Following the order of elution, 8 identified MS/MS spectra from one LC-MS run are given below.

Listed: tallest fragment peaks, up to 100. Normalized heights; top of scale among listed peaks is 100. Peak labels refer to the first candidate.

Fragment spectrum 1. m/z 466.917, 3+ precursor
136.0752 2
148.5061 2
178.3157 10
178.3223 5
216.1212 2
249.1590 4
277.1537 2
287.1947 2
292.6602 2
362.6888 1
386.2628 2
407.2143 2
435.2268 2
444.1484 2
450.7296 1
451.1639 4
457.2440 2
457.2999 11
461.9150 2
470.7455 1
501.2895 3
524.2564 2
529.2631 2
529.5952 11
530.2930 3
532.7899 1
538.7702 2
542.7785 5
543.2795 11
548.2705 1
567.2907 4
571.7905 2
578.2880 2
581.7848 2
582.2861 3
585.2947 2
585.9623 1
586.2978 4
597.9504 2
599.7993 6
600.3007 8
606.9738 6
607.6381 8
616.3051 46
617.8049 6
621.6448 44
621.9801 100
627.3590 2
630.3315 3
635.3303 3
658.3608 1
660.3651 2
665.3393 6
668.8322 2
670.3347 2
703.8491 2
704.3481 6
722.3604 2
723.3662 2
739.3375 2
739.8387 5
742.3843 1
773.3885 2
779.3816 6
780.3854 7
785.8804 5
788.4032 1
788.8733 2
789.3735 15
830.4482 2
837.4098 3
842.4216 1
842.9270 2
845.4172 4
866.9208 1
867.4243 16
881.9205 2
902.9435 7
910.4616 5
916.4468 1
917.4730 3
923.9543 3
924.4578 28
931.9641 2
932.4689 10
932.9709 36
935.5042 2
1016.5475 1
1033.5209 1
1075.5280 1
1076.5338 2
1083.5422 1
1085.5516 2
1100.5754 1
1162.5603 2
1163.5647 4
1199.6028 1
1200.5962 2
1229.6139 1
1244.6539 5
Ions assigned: 530.2930: y5, 586.2978: y11^2, 627.3590: z6, 742.3843: z7 +D, 578.2880: z11^2, 435.2268: b8^2, 470.7455: b9^2 +A, 658.3608: c6, 773.3885: c7 +D, 635.3303: c12^2, 739.3375: b7-17, 617.8049: b12-18^2
Hits:
1) ARQGLDDLAQPSK, 90%
Neutral mass: 1397.729 Da | Residues the ladder does not order: A1-R2, Q3-D6, Q10-S12

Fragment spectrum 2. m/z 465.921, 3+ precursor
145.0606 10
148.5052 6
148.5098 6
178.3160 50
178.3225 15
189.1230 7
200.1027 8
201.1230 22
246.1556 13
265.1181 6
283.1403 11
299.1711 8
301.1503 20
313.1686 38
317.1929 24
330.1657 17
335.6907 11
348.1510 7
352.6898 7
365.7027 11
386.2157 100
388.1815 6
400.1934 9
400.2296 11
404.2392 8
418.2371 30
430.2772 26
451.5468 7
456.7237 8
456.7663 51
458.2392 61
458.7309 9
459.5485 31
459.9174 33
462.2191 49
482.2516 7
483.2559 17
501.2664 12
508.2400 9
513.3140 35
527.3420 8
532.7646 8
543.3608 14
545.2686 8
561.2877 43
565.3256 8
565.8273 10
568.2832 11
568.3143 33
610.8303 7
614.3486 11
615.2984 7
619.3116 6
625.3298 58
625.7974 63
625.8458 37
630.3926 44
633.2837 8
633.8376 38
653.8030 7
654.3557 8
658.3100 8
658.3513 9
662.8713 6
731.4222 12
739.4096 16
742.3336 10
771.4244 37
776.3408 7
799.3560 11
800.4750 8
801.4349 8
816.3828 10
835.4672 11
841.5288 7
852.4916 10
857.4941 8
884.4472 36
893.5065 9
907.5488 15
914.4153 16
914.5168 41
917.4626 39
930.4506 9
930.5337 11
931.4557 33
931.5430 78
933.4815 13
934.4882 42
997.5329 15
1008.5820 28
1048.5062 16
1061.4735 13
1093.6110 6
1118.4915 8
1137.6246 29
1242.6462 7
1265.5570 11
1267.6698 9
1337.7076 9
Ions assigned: 462.2191: y4, 561.2877: y5 +V, 771.4244: y7 +PL, 386.2157: y7^2, 545.2686: z5, 658.3513: z6 +L, 884.4472: z8 +EP, 997.5329: z9 +L, 625.8458: z11^2 +RP, 625.3298: b5, 313.1686: b5^2, 835.4672: b7 +PL, 418.2371: b7^2, 400.2296: c3 +ERP, 513.3140: c4 +L, 739.4096: c6 +EP, 852.4916: c7 +L, 1008.5820: c9 +VG, 1137.6246: c10 +E, 633.8376: c11^2 +E, 352.6898: b6-18^2, 459.9174: parent-18^3
Hits:
1) ERPLEPLVGEEK, 99%
Neutral mass: 1394.741 Da | Residues the ladder does not order: R2-P3

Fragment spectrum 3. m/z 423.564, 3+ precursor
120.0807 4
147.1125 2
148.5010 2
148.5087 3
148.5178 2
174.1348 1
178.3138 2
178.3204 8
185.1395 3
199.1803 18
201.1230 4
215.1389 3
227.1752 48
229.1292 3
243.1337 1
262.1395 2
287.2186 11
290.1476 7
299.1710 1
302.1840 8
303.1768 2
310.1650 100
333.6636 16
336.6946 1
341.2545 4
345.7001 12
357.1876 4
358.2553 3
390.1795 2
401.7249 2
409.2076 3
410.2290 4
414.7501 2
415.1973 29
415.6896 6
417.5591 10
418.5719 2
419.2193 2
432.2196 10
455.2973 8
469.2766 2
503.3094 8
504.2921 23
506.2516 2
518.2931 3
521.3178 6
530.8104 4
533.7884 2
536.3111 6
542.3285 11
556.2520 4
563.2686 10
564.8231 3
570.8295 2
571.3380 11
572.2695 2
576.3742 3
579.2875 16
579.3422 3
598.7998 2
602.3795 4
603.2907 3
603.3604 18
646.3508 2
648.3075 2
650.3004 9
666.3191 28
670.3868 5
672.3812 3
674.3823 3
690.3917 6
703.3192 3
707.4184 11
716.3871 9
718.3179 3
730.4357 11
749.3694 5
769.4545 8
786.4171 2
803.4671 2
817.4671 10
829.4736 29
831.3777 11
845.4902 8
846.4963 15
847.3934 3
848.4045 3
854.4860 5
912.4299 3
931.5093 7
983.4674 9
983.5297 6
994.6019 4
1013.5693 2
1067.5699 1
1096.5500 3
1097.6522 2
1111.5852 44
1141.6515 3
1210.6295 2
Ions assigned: 303.1768: y2 +QR, 432.2196: y3 +E, 579.2875: y4 +F, 290.1476: y4^2, 666.3191: y5 +S, 333.6636: y5^2, 563.2686: z4, 650.3004: z5 +S, 749.3694: z6 +V, 912.4299: z7 +Y, 983.4674: z8 +A, 1096.5500: z9 +I, 504.2921: b4, 603.3604: b5 +V, 302.1840: b5^2, 690.3917: b6 +S, 345.7001: b6^2, 174.1348: c1 +R, 287.2186: c2 +I, 358.2553: c3 +A, 521.3178: c4 +Y, 707.4184: c6 +VS, 854.4860: c7 +F, 983.5297: c8 +E, 1111.5852: c9 +Q, 415.1973: y3-17, 648.3075: y5-18, 672.3812: b6-18, 336.6946: b6-18^2, 410.2290: b7-18^2, 417.5591: parent-18^3, 120.0807: imm F
Hits:
1) RIAYVSFEQR, 99%
Neutral mass: 1267.670 Da | Residues the ladder does not order: none

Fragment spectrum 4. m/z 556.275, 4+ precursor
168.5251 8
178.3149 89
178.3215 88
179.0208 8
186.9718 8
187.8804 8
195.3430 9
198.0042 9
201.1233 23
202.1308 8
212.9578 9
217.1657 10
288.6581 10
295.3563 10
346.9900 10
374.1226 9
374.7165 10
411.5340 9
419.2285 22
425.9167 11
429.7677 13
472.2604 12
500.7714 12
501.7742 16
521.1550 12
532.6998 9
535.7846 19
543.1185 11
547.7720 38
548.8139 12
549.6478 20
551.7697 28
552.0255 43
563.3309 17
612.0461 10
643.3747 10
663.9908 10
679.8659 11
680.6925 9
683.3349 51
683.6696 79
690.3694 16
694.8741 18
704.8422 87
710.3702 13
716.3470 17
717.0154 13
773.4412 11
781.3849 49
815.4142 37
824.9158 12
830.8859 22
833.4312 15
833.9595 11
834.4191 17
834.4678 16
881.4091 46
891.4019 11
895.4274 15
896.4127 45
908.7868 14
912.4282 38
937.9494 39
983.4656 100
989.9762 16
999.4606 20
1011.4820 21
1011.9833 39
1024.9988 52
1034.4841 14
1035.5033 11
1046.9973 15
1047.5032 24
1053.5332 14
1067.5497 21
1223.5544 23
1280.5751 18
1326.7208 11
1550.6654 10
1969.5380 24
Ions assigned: 202.1308: z2 +AK, 563.3309: z5 +TLF, 815.4142: z7 +DH, 472.2604: z8^2 +K, 500.7714: z9^2 +G, 683.3349: z19^3, 717.0154: z20^3 +T, 716.3470: c7, 1035.5033: c10 +YGV, 1223.5544: c12 +GM, 1280.5751: c13 +G, 704.8422: c14^2 +K, 830.8859: c16^2 +DH, 881.4091: c17^2 +T, 937.9494: c18^2 +L, 1011.4820: c19^2 +F, 1046.9973: c20^2 +A, 201.1233: y2-17, 1034.4841: c10-1, 551.7697: parent-18^4, 552.0255: parent-17^4, 683.6696: z19^3+i, 1011.9833: c19^2+i, 1047.5032: c20^2+i
Hits:
1) GTQFHAGYGVGMGKDHTLFAK, 99%
Neutral mass: 2221.071 Da | Residues the ladder does not order: Q3-G7, Y8-V10, G11-M12, D15-H16

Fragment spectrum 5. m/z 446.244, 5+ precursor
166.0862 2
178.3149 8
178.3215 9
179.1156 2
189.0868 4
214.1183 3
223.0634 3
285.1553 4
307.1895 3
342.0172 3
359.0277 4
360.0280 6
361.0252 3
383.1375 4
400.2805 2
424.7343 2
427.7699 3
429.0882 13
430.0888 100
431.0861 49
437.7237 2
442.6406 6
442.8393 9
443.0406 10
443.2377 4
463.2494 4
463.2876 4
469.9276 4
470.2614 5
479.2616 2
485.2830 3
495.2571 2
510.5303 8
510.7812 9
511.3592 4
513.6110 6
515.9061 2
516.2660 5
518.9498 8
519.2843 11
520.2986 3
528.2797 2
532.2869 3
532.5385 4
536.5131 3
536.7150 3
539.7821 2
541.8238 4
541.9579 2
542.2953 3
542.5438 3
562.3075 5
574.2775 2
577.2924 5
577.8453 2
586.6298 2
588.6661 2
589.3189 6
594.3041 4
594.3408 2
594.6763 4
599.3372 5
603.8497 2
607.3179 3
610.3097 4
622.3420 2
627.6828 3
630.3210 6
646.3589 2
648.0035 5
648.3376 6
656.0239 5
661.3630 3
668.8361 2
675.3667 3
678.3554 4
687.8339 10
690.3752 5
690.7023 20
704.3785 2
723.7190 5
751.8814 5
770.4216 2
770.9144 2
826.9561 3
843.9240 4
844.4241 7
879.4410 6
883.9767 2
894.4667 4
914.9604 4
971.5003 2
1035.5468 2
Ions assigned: 469.9276: y13^3, 518.9498: y14^3 +F, 627.6828: y17^3 +VNI, 661.3630: y18^3 +T, 400.2805: z3 +LKR, 427.7699: z8^2, 485.2830: z9^2 +D, 541.8238: z10^2 +L, 599.3372: z11^2 +D, 513.6110: z14^3 +FGH, 589.3189: z16^3 +NI, 622.3420: z17^3 +V, 656.0239: z18^3 +T, 189.0868: b2 +TS, 463.2494: c5, 577.2924: c6 +N, 690.3752: c7 +I, 894.4667: c9 +FG, 516.2660: c10^2 +H, 630.3210: c12^2 +DL, 687.8339: c13^2 +D, 751.8814: c14^2 +K, 843.9240: c16^2 +SP, 879.4410: c17^2 +A, 586.6298: c17^3, 914.9604: c18^2 +A, 610.3097: c18^3, 971.5003: c19^2 +L, 648.0035: c19^3, 1035.5468: c20^2 +K, 690.7023: c20^3, 442.6406: parent-18^5, 442.8393: parent-17^5, 443.0406: parent-17^5+i, 443.2377: parent-17^5+2i, 470.2614: y13^3+i, 519.2843: y14^3+i, 648.3376: c19^3+i, 844.4241: c16^2+i
Hits:
1) TSGTVNIFGHDLDKSPAALKR, 99%
Neutral mass: 2226.184 Da | Residues the ladder does not order: T1-S2, S15-P16

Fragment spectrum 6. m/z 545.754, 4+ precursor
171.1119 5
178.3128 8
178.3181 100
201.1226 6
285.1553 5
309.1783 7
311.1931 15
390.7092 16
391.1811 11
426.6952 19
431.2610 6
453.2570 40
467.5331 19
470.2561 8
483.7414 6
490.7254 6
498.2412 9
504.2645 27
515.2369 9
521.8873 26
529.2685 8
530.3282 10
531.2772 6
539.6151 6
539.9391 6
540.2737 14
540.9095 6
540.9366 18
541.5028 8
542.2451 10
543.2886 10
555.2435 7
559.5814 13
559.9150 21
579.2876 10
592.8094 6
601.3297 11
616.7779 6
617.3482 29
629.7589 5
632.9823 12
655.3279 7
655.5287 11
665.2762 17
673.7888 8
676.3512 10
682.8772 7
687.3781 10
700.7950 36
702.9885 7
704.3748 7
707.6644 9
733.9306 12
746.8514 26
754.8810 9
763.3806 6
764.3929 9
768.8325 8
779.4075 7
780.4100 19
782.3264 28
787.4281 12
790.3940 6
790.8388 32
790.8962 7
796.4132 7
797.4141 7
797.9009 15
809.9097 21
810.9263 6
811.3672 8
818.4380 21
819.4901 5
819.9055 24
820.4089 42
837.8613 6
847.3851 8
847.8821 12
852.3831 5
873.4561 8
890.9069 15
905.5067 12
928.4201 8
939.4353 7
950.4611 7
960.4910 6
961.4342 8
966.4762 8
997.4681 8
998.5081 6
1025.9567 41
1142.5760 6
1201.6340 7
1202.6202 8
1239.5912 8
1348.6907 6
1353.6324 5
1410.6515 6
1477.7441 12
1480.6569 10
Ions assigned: 391.1811: y3 +DEK, 504.2645: y4 +L, 617.3482: y5 +L, 309.1783: y5^2, 780.4100: y6 +Y, 390.7092: y6^2, 966.4762: y8 +DA, 483.7414: y8^2, 601.3297: z5, 764.3929: z6 +Y, 950.4611: z8 +DA, 542.2451: b9^2, 665.2762: b11^2 +MD, 700.7950: b12^2 +A, 467.5331: b12^3, 782.3264: b13^2 +Y, 521.8873: b13^3, 559.5814: b14^3 +L, 311.1931: c2 +HR, 928.4201: c7, 515.2369: c8^2 +T, 673.7888: c11^2 +AMD, 790.8388: c13^2 +AY, 847.3851: c14^2 +L, 961.4342: c16^2 +LD, 1025.9567: c17^2 +E, 763.3806: y6-17, 559.9150: b14^3+i, 847.8821: c14^2+i
Hits:
1) HRC[Carbamidomethyl]PIC[Carbamidomethyl]STAMDAYLLDEK, 99%
Neutral mass: 2178.987 Da | Residues the ladder does not order: H1-R2, C3-S7

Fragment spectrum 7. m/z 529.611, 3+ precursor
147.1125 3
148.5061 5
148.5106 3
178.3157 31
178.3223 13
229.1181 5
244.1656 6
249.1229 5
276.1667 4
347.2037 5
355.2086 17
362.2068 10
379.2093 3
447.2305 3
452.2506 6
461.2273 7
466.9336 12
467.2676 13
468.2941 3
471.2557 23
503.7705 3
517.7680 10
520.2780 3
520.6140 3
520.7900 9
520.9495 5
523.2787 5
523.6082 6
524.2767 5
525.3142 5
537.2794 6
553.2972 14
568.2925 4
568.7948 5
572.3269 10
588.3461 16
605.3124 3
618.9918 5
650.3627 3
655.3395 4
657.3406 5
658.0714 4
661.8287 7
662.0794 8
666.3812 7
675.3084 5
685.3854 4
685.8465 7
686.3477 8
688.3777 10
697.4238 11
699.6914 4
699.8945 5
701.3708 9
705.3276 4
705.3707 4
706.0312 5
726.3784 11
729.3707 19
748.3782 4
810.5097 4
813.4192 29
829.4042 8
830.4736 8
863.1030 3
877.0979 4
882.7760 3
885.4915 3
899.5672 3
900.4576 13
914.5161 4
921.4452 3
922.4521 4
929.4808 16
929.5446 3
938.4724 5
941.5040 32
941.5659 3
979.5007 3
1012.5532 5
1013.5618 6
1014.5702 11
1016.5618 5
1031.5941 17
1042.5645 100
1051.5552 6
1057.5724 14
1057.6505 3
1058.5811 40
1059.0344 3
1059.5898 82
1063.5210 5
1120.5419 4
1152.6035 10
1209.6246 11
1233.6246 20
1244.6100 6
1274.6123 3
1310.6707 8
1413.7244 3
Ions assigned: 147.1125: y1 +K, 452.2506: y4 +GTF, 553.2972: y5 +T, 666.3812: y6 +I, 379.2093: z3 +TFK, 537.2794: z5 +TG, 650.3627: z6 +I, 813.4192: z7 +Y, 900.4576: z8 +S, 1063.5210: z9 +Y, 1120.5419: z10 +G, 1233.6246: z11 +L, 685.8465: z12^2 +H, 921.4452: b8, 461.2273: b8^2, 517.7680: b9^2 +I, 568.2925: b10^2 +T, 355.2086: c3 +ISH, 468.2941: c4 +L, 525.3142: c5 +G, 688.3777: c6 +Y, 938.4724: c8 +SY, 1051.5552: c9 +I, 1152.6035: c10 +T, 1209.6246: c11 +G, 605.3124: c11^2, 1310.6707: c12 +T, 729.3707: c13^2 +F, 523.6082: parent-18^3, 568.7948: b10^2+i, 686.3477: z12^2+i, 922.4521: b8+i
Hits:
1) ISHLGYSYITGTFK, 99%
Neutral mass: 1585.811 Da | Residues the ladder does not order: I1-S2

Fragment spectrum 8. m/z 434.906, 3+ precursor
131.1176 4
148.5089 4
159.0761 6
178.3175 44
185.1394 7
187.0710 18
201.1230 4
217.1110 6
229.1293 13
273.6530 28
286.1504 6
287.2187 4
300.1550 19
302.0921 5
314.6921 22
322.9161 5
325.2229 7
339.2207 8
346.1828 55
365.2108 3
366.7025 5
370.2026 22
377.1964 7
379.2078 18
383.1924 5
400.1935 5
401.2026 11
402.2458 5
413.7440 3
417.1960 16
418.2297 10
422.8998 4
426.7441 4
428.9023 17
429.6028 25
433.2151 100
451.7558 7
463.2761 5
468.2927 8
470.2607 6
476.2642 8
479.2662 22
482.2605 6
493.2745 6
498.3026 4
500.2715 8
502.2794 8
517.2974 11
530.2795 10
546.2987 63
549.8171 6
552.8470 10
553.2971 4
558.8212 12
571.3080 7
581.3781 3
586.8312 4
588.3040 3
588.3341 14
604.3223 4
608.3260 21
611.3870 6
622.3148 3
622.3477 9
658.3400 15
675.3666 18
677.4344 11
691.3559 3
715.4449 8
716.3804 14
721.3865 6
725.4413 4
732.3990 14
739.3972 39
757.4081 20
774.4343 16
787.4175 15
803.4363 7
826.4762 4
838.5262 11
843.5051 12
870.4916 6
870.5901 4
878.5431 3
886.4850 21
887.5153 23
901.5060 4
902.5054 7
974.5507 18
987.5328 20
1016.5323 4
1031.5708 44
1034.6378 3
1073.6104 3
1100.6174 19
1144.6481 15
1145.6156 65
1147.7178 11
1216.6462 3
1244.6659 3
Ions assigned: 346.1828: y3 +GNR, 433.2151: y4 +S, 217.1110: y4^2, 546.2987: y5 +L, 273.6530: y5^2, 732.3990: y7 +SV, 366.7025: y7^2, 803.4363: y8 +A, 902.5054: y9 +V, 451.7558: y9^2, 502.2794: y10^2 +T, 558.8212: y11^2 +L, 417.1960: z4, 530.2795: z5 +L, 716.3804: z7 +SV, 787.4175: z8 +A, 886.4850: z9 +V, 987.5328: z10 +T, 1100.6174: z11 +L, 608.3260: z12^2 +D, 187.0710: b2 +AD, 300.1550: b3 +L, 401.2026: b4 +T, 500.2715: b5 +V, 571.3080: b6 +A, 658.3400: b7 +S, 757.4081: b8 +V, 870.4916: b9 +L, 418.2297: c4, 517.2974: c5 +V, 588.3341: c6 +A, 675.3666: c7 +S, 774.4343: c8 +V, 887.5153: c9 +L, 974.5507: c10 +S, 1031.5708: c11 +G, 1145.6156: c12 +N, 493.2745: y10-18^2, 549.8171: y11-18^2, 1216.6462: z12+1, 383.1924: b4-18, 482.2605: b5-18, 553.2971: b6-18, 739.3972: b8-18, 159.0761: a2, 428.9023: parent-18^3, 201.1230: internal TV
Hits:
1) ADLTVASVLSGNR, 99%
Neutral mass: 1301.696 Da | Residues the ladder does not order: none
Another precursor seems to contribute: RLDLLSQVMAR, 3+, precursor 434.58. Ions: 377.1964: y3, 476.2642: y4, 498.3026: b4, 604.3223: y5, 611.3870: b5, 691.3559: y6, 826.4762: b7

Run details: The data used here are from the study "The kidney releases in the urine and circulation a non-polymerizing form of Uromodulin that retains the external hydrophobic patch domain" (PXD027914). The protease used was trypsin. Fragmentation type: EThcD.